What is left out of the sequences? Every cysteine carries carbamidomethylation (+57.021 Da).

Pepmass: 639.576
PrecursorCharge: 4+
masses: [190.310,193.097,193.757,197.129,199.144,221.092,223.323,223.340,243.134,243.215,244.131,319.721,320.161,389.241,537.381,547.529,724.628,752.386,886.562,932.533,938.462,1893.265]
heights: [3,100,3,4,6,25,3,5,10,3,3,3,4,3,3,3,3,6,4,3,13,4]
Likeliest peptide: GYVVDNLHYISDKIWEAYKEI
Certainty: 90%
Other candidates: -
PTMs: none
Theoretical neutral mass: 2554.2744 Da
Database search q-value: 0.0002
Taxon: Nitrososphaera viennensis
Stretches of unproven order: G1-Y2, V4-I14, E16-Y18, K19-I21
Labelled peaks:
y3: 389.241
y6: 752.386
y7: 938.462
b2: 221.092
b3: 320.161
y2-H2O: 243.134
a2: 193.097
int VV: 199.144
int DK: 244.131

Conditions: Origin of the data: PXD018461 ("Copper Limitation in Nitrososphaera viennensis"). Organism of origin: Nitrososphaera viennensis EN76. Sample conditions: strain: EN76; material: cells; treatment: copper limitation (TETA chelator); time: 13 days; extract: TRIzol protein extract. Digestion enzyme: trypsin. Run on Q Exactive Plus. Charge deconvolution was applied to those fragments whose charge was readable.